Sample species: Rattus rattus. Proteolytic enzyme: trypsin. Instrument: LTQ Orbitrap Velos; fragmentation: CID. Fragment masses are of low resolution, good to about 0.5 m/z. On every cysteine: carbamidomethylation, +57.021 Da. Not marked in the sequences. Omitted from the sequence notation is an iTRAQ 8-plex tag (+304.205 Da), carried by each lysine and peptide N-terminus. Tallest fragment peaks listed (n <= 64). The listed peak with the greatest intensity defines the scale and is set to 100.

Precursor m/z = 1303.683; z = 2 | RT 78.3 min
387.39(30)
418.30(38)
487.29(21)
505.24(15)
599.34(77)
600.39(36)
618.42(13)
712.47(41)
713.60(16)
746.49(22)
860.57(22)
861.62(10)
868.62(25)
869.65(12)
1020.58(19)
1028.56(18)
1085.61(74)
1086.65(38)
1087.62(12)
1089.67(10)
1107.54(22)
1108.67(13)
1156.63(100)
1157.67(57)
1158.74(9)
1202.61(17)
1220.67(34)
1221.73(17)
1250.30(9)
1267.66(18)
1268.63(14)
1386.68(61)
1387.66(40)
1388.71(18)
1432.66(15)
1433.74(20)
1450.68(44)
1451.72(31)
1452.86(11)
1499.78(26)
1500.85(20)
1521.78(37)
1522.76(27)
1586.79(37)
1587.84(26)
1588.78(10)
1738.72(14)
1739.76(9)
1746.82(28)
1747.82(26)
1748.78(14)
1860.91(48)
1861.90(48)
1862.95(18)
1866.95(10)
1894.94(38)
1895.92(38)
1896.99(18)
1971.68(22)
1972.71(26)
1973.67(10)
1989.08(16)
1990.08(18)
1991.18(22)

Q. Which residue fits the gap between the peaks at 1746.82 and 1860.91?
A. The spacing comes out at 114.09. That corresponds to asparagine (N), residue mass 114.04.

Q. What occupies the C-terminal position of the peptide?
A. Arginine, i.e. R.

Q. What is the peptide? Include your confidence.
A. LSLQNCSLTEAGCGVLPDVLR, firm, 99%

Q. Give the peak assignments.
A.
ion	m/z
y11	1156.63
y5	599.34
y10	1085.61
y13	1386.68
y11+i	1157.67
y17	1860.91
y17+i	1861.90
b10	1450.68
y6	712.47
y13+i	1387.66
b15+i	1895.92
y10+i	1086.65
b1	418.30
b15	1894.94
y15	1586.79
b11	1521.78
y5+i	600.39
b8	1220.67
b10+i	1451.72
y3	387.39
y16	1746.82
b11+i	1522.76
y14	1499.78
y16+i	1747.82
y15+i	1587.84
y8	868.62
b4	746.49
b5	860.57
b7	1107.54
b2-H2O	487.29
y14+i	1500.85
b10-NH3	1433.74
b6	1020.58
y12-H2O	1267.66
y9	1028.56
y18+i	1990.08
b8+i	1221.73
b8-H2O	1202.61
y6+i	713.60
y18	1989.08
b10-H2O	1432.66
b2	505.24
b13	1738.72
b7+i	1108.67
b3	618.42
y8+i	869.65
b5+i	861.62
b7-H2O	1089.67
a15	1866.95
b13+i	1739.76

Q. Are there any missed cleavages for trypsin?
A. None.